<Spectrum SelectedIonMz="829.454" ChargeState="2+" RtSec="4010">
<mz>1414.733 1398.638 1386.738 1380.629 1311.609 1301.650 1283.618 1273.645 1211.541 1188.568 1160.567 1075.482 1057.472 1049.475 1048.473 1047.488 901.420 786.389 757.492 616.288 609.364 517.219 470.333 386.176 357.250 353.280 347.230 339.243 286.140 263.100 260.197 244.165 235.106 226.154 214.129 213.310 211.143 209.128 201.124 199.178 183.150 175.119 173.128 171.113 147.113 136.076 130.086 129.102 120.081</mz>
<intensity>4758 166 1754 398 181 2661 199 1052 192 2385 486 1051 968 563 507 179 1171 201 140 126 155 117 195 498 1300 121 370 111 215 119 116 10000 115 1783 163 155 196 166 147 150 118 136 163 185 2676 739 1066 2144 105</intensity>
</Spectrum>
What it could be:
1) GRGDMVGLDSSIILPK (firm)
PTMs: none
Elemental formula: C71H124N20O23S
Cleavages seen: 11 of 15
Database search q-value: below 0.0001
Residues the ladder does not order: G1-R2, G3-D4, G7-L8
Peak assignments: {"129.10": "y1-H2O", "130.09": "y1-NH3", "147.11": "y1", "171.11": "int GL", "173.13": "int SI-CO", "183.15": "int LP-CO", "201.12": "int SI", "211.14": "int LP", "214.13": "b2", "226.15": "y2-H2O", "244.17": "y2", "286.14": "int GLD", "357.25": "y3", "386.18": "b4", "470.33": "y4", "517.22": "b5", "616.29": "b6", "786.39": "b8", "901.42": "b9", "1047.49": "a11", "1057.47": "b11-H2O", "1075.48": "b11", "1160.57": "a12", "1188.57": "b12", "1301.65": "b13", "1386.74": "a14", "1414.73": "b14"}

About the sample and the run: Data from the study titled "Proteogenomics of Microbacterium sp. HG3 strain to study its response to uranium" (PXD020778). This sample is of Microbacterium sp. origin. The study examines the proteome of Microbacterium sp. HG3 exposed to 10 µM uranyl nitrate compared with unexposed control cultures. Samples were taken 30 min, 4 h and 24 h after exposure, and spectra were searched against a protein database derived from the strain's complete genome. Sample details: strain: HG3. Digestion: trypsin. Which instrument? Q Exactive HF.